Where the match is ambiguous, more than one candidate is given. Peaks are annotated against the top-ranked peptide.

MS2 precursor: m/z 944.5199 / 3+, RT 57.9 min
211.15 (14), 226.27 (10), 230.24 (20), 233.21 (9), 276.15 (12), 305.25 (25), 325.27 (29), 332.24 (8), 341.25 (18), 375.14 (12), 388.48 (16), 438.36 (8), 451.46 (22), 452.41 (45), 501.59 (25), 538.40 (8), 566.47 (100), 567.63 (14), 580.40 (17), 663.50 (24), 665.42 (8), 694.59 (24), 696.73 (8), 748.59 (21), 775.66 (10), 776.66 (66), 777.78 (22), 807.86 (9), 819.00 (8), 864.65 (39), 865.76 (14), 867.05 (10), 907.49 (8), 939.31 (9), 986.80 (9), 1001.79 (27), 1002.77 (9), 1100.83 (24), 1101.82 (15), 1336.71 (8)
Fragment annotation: 226.27 is y1 2+ | 451.46 is y1 | 452.41 is b1 | 501.59 is y6 2+ | 538.40 is a2 | 566.47 is b2 | 567.63 is b2 iso1 | 580.40 is y2 | 663.50 is b3 | 694.59 is y3 | 696.73 is y10 2+ | 748.59 is a4 | 776.66 is b4 | 777.78 is b4 iso1 | 864.65 is y5 | 865.76 is y5 iso1 | 986.80 is b6 | 1001.79 is y6 | 1002.77 is y6 iso1 | 1100.83 is b7 or y7
Leading candidate: [TMTpro]-FNPLPLNPQDFSGVHGINEK[TMTpro], high, 99%
Mods: a TMTpro tag on the N-terminus and a TMTpro tag on K20
Chemical formula: C117[13C]14H201N29[15N]4O36
Explained intensity: 67%
Cleavages seen: 11 of 19
From protein: N-fatty-acyl-amino acid synthase/hydrolase PM20D1 (Pm20d1, Q8C165)
Taxon: Mus musculus
Stretches of unproven order: P5-L6, N7-D10, F11-V14, G16-I17

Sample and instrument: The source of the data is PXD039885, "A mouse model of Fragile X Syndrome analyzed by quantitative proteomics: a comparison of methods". Source species: Mus musculus. Recorded for this sample: material: cerebellum; tmt mix: wild type and Fmr1 knockout. Protease: trypsin. Mass spectrometer: Orbitrap Eclipse. Fragmentation method: HCD. Low-resolution MS/MS; allow 0.5 m/z on fragment masses.